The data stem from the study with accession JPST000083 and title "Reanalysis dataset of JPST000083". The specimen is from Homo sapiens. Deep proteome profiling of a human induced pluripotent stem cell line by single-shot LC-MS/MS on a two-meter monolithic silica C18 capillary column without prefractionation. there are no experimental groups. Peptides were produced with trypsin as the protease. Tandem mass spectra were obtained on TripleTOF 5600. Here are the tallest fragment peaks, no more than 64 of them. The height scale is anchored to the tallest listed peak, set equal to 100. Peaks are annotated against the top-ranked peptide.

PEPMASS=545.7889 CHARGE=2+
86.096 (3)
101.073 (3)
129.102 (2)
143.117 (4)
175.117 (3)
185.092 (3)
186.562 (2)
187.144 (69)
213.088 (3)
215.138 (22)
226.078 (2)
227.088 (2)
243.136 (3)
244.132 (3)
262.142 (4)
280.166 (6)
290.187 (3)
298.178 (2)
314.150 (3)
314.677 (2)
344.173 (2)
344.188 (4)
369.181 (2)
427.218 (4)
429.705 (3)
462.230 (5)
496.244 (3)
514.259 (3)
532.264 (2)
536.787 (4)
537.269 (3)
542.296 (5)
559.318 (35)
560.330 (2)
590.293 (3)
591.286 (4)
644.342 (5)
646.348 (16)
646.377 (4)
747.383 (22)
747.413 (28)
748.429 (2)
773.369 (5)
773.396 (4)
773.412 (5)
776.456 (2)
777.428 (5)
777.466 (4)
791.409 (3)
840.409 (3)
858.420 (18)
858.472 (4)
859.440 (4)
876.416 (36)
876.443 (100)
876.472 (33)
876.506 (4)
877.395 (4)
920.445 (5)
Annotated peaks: 175.12 is y1, 559.32 is y5, 280.17 is y5++, 646.35 is y6, 747.41 is y7, 876.44 is y8, 215.14 is b2, 344.19 is b3, 532.26 is b5, 542.30 is y5-NH3, 314.68 is y6-H2O++, 858.42 is y8-H2O, 427.22 is b4-H2O, 514.26 is b5-H2O, 187.14 is a2, 536.79 is parent-H2O++, 537.27 is parent-NH3++, 185.09 is int. SP, 243.14 is int. IE, 298.18 is int. PSL, 86.10 is immonium L/I
Top candidate: TIETSPSLSR
Estimated probability: 0.99
Elemental formula: C45H79N13O18 | Theoretical neutral mass: 1089.5666 Da | Mass error: -3.1 ppm | Bond coverage: 5 of 9 | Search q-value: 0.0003 | From protein: Fanconi anemia group I protein (FANCI, Q9NVI1) | Position in protein: 403-412 | Residues whose order the peaks leave open: T1-I2, P6-S9